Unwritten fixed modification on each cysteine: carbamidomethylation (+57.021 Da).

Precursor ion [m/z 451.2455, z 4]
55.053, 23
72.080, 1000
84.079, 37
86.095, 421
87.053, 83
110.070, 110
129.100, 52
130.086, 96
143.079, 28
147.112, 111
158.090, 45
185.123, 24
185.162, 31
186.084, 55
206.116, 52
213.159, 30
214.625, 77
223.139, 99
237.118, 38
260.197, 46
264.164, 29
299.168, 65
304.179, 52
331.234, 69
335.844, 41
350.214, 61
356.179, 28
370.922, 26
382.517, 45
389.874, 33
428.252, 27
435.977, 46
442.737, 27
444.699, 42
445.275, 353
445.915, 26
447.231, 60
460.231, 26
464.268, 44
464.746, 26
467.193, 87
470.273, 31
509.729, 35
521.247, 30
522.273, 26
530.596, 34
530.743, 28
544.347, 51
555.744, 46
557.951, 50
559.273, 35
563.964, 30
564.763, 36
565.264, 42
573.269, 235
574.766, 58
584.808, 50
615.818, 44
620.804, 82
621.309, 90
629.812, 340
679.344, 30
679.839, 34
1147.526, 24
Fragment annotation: {"V immonium": 72.080, "K-NH3 immonium": 84.079, "L/I immonium": 86.095, "H immonium": 110.070, "y1-H2O": 129.100, "y1-NH3": 130.086, "y1": 147.112, "a2": 185.162, "b2": 213.159, "y4-NH3^2": 214.625, "y4^2": 223.139, "y2": 260.197, "y5-NH3^2": 264.164, "int NAI": 299.168, "y3": 331.234, "b3": 350.214, "b11^3": 382.517, "y11^3": 389.874, "y4-NH3": 428.252, "y4": 445.275, "b10-NH3^2": 521.247, "b5": 522.273, "y15^3": 530.596, "y5": 544.347, "b11-NH3^2": 564.763, "b11-NH3^2 iso1": 565.264, "b11^2": 573.269, "b12-H2O^2": 620.804, "b12-NH3^2": 621.309, "b12^2": 629.812, "b13^2": 679.344}
Putative peptide: LVHGDLNDHGSLVNAIK
Match confidence: almost certain, 99%
Other possibilities: nothing close
Modifications: none
Theoretical neutral mass: 1800.9482 Da
Precursor error: +2.6 ppm
Matched intensity: 74%
Backbone bonds with an ion: 10 of 16
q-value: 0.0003
Measured neutral mass: 1800.953 Da
Stretches of unproven order: L1-V2, G4-D5, N7-S11

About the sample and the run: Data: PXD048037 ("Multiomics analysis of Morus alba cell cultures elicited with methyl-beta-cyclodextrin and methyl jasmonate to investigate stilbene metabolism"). The sample is from Morus alba. Experimental condition: material: suspension culture cells; extract: total protein, phenol extraction, tryptic digest. The peptides result from digestion with trypsin. The peptide ions were fragmented by CID; the mass spectrometer was 6550 iFunnel Q-TOF LC/MS.